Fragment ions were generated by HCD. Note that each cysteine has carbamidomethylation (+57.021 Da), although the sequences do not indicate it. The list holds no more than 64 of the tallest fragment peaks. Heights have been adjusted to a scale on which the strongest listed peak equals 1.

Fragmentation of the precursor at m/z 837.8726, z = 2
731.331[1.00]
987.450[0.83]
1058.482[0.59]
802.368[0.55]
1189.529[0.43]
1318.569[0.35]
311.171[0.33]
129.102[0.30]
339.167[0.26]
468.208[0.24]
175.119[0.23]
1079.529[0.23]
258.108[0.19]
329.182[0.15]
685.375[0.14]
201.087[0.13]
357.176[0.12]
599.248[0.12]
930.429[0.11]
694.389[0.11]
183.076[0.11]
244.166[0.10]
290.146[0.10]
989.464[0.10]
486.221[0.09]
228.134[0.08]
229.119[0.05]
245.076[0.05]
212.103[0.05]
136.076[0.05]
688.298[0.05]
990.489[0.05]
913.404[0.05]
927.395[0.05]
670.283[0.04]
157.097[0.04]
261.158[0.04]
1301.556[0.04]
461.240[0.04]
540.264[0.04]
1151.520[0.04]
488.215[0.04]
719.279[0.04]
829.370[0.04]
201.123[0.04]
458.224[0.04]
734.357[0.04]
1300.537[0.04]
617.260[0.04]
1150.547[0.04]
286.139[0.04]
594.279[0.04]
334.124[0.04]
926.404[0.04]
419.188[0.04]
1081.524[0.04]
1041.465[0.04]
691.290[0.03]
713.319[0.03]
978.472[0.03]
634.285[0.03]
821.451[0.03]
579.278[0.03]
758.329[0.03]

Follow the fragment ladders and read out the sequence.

The precursor has m/z 837.8726 and charge 2+, which gives a neutral mass of 1673.731 Da.

y series (read from the C-terminus; start 19.018, water plus a proton):
y1 175.119: +156.101 = R
y2 290.146: +115.027 = D
y3 419.188: +129.042 = E
y? 731.331: +312.143 = a stretch of undetermined residues
y? 802.368: +71.037 = A
y? 930.429: +128.061 = Q
y? 987.450: +57.021 = G
y? 1058.482: +71.032 = A
y? 1189.529: +131.047 = M
y? 1318.569: +129.040 = E
Remaining mass between the last y ion and MH+: 356.17 = a stretch of undetermined residues

The b ladder begins at 1.007 (a proton) and is read from the N-terminus:
b2 201.087: +200.080 = a gap consistent with A + E
b3 258.108: +57.021 = G
b4 357.176: +99.068 = V
b5 486.221: +129.045 = E
b6 617.260: +131.039 = M
b7 688.298: +71.038 = A
b? 1041.465: +353.167 = a stretch of undetermined residues

From b 1041.465, y 731.331 and the neutral mass: 97.05 = P
From b 1041.465, y 419.188 and the neutral mass: 215.09 = a gap consistent with N + T, or Q + S

Reading, N- to C-terminus: [200.080]GVEMAGQAP[215.09]EDR (unresolved stretches are given as masses).

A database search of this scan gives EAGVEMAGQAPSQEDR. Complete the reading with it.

200.080: EA, 200.080 by calculation
215.09: SQ, 215.091 by calculation
Total: 1673.732 Da calculated, 1673.731 Da from the precursor.

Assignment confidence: secure
Matched peaks:
129.102	int(GV-CO)
157.097	int(GV)
175.119	y1
183.076	b2-H2O
201.087	b2
201.123	int(VE-CO)
228.134	int(AGV)
229.119	int(VE)
245.076	int(ED)
258.108	b3
286.139	int(GVE)
290.146	y2
329.182	a4
339.167	b4-H2O
357.176	b4
419.188	y3
458.224	a5
468.208	b5-H2O
486.221	b5
599.248	b6-H2O
617.260	b6
670.283	b7-H2O
688.298	b7
713.319	y6-H2O
731.331	y6
802.368	y7
913.404	y8-NH3
926.404	b10-H2O
927.395	b10-NH3
930.429	y8
987.450	y9
1041.465	b11
1058.482	y10
1189.529	y11
1318.569	y12